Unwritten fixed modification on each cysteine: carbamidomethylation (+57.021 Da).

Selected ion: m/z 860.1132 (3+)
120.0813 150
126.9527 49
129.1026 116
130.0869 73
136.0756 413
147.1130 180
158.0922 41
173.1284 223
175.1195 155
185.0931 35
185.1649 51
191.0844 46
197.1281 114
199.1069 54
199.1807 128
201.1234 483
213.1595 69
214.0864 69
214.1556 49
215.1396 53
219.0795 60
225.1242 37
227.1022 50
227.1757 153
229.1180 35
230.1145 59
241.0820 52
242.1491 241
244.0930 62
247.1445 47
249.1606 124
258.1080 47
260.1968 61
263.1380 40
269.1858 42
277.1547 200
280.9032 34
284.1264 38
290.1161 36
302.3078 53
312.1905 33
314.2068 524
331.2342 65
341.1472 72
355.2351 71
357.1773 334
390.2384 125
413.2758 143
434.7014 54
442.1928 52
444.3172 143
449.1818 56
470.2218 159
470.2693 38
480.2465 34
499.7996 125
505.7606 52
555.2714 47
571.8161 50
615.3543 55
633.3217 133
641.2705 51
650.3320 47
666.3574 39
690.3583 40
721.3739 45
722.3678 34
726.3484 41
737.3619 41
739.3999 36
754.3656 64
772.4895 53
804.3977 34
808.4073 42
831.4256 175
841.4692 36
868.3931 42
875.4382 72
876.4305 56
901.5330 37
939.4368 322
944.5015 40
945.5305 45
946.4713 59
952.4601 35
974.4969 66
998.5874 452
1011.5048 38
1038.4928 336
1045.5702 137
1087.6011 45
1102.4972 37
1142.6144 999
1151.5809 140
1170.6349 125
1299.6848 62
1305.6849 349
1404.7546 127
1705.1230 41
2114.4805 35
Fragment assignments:
m/z 129.1026: y1-H2O
m/z 130.0869: y1-NH3
m/z 147.1130: y1
m/z 191.0844: a2
m/z 219.0795: b2
m/z 242.1491: int. AAV
m/z 260.1968: y2
m/z 290.1161: b3
m/z 314.2068: y3-NH3
m/z 331.2342: y3
m/z 341.1472: int. PEN
m/z 357.1773: int. AAVD
m/z 434.7014: b8^2
m/z 442.1928: int. PENT
m/z 444.3172: y4
m/z 470.2218: b9^2
m/z 499.7996: y9^2
m/z 641.2705: b6
m/z 650.3320: y12^2
m/z 690.3583: b7-CH4SO
m/z 754.3656: b7
m/z 772.4895: y7
m/z 804.3977: b8-CH4SO
m/z 868.3931: b8
m/z 875.4382: b9-CH4SO
m/z 901.5330: y8
m/z 939.4368: b9
m/z 998.5874: y9
m/z 1038.4928: b10
m/z 1151.5809: b11
m/z 1170.6349: y11
m/z 1299.6848: y12
Candidate sequences:
  M(ox)AAVDHINAVLQEGDPENTLLALK (prob. 0.99)
Molecular formula: C111H184N30O38S
Calculated monoisotopic mass: 2577.3109 Da
Error: +2.7 ppm
Explained intensity: 39%
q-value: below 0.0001
Source protein: Ras GTPase-activating-like protein IQGAP2 (Iqgap2, Q3UQ44)
Residues: 304-327
Protein's organism: Mus musculus
Observed mass: 2577.318 Da
Stretches of unproven order: M1-A2, V4-H6, G14-D15, N18-L20

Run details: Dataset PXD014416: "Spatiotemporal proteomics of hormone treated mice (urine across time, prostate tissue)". The biological material was derived from Mus musculus. Experimental condition: material: prostate; treatment: untreated; time: 8 weeks. Peptides were generated by digestion with trypsin. The fragmentation method was HCD, and the measurements were made on Q Exactive.